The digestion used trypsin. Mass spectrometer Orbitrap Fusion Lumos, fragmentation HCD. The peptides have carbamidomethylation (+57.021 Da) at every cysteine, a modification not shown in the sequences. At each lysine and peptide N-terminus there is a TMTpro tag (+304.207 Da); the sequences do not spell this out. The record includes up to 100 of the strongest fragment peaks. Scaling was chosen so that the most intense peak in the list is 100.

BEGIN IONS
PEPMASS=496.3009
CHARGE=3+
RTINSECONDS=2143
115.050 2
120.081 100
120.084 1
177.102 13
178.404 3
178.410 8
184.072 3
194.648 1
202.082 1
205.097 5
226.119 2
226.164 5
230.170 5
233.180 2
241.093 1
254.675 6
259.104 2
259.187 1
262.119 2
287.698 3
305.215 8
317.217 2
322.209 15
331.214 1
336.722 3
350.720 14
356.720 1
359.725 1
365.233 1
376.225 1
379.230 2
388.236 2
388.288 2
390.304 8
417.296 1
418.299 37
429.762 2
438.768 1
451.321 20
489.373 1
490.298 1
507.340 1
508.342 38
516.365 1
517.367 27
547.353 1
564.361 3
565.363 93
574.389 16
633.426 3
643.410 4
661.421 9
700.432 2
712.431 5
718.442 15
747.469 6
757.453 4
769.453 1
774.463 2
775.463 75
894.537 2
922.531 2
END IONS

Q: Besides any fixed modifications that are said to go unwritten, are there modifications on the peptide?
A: Nope.

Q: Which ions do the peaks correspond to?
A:
y1 +K	451.321
y1++	226.164
y2 +G	508.342
y2++	254.675
y3 +G	565.363
y4 +F	712.431
y4++	356.720
y5 +G	769.453
b1 +L	418.299
b2 +V	517.367
b3 +G	574.389
b4 +S	661.421
b5 +G	718.442
b6 +G	775.463
b7 +F	922.531
y3-H2O	547.353
b4-H2O	643.410
b5-H2O	700.432
b6-H2O	757.453
a1	390.304
a2	489.373
a4	633.426
a6	747.469
a7	894.537
precursor-H2O+++	490.298
internal-GG	115.050
internal-GF-CO	177.102
internal-GSG-H2O	184.072
internal-GSG	202.082
internal-GF	205.097
internal-GSGG	259.104
internal-GGF	262.119
F immonium	120.081
intact tag	305.215

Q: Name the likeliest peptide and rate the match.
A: LVGSGGFGGK
ID confidence: confident, 99%

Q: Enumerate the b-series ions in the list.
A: b1, b2, b3, b4, b5, b6 and b7.

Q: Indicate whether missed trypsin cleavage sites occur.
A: No.

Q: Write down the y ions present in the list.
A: y1, y2, y3, y4 and y5.

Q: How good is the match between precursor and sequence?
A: The deviation from the calculated m/z of 496.3006 is +0.5 ppm.